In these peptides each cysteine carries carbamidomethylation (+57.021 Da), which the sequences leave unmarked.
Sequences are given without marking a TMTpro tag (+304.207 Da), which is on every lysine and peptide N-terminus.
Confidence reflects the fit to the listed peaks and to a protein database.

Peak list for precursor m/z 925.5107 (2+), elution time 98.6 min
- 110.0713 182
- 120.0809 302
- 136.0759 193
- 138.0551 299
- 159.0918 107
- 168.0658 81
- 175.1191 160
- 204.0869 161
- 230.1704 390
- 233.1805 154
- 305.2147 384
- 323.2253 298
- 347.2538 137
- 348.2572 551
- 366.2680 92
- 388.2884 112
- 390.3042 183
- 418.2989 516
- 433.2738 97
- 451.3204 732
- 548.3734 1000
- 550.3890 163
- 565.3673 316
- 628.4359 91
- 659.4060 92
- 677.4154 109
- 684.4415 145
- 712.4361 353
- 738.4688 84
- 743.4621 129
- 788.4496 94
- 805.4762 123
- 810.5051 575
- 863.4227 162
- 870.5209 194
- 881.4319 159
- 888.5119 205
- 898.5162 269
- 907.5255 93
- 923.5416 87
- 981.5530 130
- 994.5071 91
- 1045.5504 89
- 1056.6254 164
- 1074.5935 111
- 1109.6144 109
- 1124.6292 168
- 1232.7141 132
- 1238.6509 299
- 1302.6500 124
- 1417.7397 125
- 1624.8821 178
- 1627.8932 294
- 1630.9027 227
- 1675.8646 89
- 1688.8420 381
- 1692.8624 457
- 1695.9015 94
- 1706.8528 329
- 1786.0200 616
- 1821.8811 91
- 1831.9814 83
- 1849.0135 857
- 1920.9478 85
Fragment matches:
451.3204 → y1
548.3734 → y2
677.4154 → y3
805.4762 → y4
418.2989 → b1
565.3673 → b2
712.4361 → b3
898.5162 → b4
1045.5504 → b5
1302.6500 → b7
659.4060 → y3-H2O
788.4496 → y4-NH3
888.5119 → y5-CH4SO
1074.5935 → y6-CH4SO
981.5530 → b5-CH4SO
1109.6144 → b6-CH4SO
1238.6509 → b7-CH4SO
390.3042 → a1
684.4415 → a3
870.5209 → a4
120.0809 → imm. F
159.0918 → imm. W
305.2147 → cleaved tag
Match: LFFWM(+15.99)QEPK
Reliability: confident
PTMs: oxidation on M5
Formula: C77[13C]14H134N14[15N]4O20S
Calculated mass: 1849.0094 Da
Share of listed intensity explained: 40%
Backbone bonds with an ion: 8 of 8
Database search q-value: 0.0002
From protein: Proteasomal ubiquitin receptor ADRM1 (Adrm1, Q9JMB5)
Protein positions: 105-113
Species: Rattus norvegicus
Order not shown by the fragments: none

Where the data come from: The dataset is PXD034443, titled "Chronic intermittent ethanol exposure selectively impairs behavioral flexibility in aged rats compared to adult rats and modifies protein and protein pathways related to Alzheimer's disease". Taxon: Rattus norvegicus. Proteins were proteolysed with trypsin. Source instrument: Q Exactive HF.